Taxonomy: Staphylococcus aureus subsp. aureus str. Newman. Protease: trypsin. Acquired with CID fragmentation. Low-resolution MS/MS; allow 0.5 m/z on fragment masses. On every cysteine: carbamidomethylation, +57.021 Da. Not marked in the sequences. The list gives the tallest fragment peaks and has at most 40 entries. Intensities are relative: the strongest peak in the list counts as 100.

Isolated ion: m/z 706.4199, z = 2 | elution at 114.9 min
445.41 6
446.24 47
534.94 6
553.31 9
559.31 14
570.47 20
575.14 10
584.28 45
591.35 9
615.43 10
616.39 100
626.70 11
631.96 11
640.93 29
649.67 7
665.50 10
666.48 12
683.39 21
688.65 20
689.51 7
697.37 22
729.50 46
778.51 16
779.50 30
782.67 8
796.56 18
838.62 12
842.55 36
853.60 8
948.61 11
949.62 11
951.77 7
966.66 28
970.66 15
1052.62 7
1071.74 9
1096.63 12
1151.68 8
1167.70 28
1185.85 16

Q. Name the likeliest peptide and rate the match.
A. ILNTQLIGIFNR(+10)
Match confidence: 0.99

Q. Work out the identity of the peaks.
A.
- 446.24: y3
- 553.31: b5-NH3
- 559.31: y4
- 570.47: b5
- 616.39: y5
- 665.50: b6-H2O
- 666.48: b6-NH3
- 683.39: b6
- 697.37: precursor-H2O(2+)
- 729.50: y6
- 778.51: b7-H2O
- 779.50: b7-NH3
- 796.56: b7
- 842.55: y7
- 853.60: b8
- 948.61: b9-H2O
- 949.62: b9-NH3
- 966.66: b9
- 970.66: y8
- 1071.74: y9
- 1096.63: b10-NH3
- 1167.70: y10-H2O
- 1185.85: y10

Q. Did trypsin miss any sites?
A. Missed sites: 0.